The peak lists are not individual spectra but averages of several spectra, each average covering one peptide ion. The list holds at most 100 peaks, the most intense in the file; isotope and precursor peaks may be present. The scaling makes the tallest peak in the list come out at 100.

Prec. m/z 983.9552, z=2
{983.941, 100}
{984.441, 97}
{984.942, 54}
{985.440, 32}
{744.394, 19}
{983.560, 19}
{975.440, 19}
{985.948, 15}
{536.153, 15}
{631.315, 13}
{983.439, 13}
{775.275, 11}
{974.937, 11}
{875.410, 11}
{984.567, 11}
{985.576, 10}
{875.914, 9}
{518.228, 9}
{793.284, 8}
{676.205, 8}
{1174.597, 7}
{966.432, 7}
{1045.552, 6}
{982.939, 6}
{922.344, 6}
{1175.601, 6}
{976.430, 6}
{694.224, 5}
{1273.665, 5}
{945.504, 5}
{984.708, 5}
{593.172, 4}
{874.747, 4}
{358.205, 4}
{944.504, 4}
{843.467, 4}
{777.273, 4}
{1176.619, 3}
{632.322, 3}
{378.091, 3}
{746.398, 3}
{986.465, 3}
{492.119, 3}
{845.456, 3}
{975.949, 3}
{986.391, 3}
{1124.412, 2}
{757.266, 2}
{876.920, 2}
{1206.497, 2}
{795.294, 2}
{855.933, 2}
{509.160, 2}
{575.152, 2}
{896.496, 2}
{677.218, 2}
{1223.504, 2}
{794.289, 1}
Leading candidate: GC[Carbamidomethyl]C[Carbamidomethyl]GTGTVETTVLLC[Carbamidomethyl]NPK
Posterior probability: 99%
Alternative assignments: none in contention
Chemical formula: C79H135N23O29S3 | Calculated mass: 1965.8958 Da | Matched intensity: 79% | Order taken from the database: G1-C2, G4-T5, N16-K18
Peak identities:
p^2: 983.941
p^2+i: 984.441
p^2+2i: 984.942
p^2+3i: 985.440
y6: 744.394
p-NH3^2: 975.440
b5: 536.153
y5: 631.315
b8-H2O: 775.275
p-H2O^2: 974.937
y16^2: 875.410
y16^2+i: 875.914
y4: 518.228
b8: 793.284
b7-H2O: 676.205
y10: 1174.597
y9: 1045.552
b9: 922.344
y10+i: 1175.601
b7: 694.224
y11: 1273.665
b6: 593.172
y3: 358.205
y8: 944.504
y7: 843.467
y10+2i: 1176.619
y5+i: 632.322
b3: 378.091
p-NH3^2+i: 975.949
b11: 1124.412
b6-H2O: 575.152
b7-H2O+i: 677.218
b12: 1223.504
b8+i: 794.289

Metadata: The sample was taken from Zea mays. Note that fragmentation was by CID.